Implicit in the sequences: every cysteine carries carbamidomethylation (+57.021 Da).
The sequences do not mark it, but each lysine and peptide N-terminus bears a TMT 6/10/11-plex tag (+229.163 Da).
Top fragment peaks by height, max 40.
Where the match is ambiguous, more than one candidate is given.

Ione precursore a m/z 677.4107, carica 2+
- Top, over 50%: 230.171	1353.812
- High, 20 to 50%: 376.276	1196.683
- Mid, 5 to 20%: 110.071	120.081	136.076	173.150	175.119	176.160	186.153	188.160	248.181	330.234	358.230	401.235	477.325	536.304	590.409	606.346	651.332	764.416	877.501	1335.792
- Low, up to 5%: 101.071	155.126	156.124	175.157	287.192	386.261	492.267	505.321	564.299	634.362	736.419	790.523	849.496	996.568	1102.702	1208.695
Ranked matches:
  GNYSLITK (99%)
Modified residues: only the fixed ones | Error: -0.1 ppm | From protein: Zinc finger CCCH domain-containing protein 18 (ZC3H18, Q86VM9) | Neutral mass: 1352.807 Da
Peaks accounted for: 136.076: immonium Y | 230.171: whole tag | 287.192: b1 | 376.276: y1 | 401.235: b2 | 477.325: y2 | 536.304: a3 | 564.299: b3 | 590.409: y3 | 651.332: b4 | 736.419: a5 | 764.416: b5 | 790.523: y5 | 877.501: b6 | 1353.812: p

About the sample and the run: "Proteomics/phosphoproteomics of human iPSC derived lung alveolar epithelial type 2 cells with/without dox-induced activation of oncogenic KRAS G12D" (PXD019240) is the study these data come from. The sample material stems from Homo sapiens. The sample: strain: iPSC line with NKX2-1 GFP and SFTPC tdTomato reporters; material: iPSC-derived alveolar epithelial type 2 cells; genotype: doxycycline-inducible KRAS G12D in AAVS1; extract: whole proteome; tmt mix: doxycycline vs vehicle. The protein sample was treated with trypsin for digestion. Spectra from Q Exactive HF-X. These are deconvoluted peaks, so an ion of higher charge, the precursor included, can appear at its 1+ m/z.